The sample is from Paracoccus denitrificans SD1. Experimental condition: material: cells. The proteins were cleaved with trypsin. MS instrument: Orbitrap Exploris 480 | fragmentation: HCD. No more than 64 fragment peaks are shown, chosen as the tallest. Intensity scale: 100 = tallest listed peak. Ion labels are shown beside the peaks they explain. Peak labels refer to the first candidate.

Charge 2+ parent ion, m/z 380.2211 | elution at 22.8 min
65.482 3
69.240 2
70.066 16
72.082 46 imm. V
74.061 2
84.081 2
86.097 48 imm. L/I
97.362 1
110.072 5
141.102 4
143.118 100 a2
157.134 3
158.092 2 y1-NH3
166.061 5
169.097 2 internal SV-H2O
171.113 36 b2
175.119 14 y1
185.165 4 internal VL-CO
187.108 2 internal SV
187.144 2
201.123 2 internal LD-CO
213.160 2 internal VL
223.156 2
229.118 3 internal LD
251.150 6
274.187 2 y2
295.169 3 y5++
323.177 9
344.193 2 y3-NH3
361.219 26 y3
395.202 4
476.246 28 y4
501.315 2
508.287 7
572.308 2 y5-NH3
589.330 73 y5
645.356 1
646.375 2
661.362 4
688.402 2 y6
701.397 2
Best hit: AVLDSVR
How sure: 0.99
PTMs: none
Calculated monoisotopic mass: 758.4287 Da
Precursor error: -1.3 ppm
Matched intensity: 82%
Bond coverage: 6 of 6
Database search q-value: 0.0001
Taxon: Paracoccus denitrificans
Residues whose order the peaks leave open: none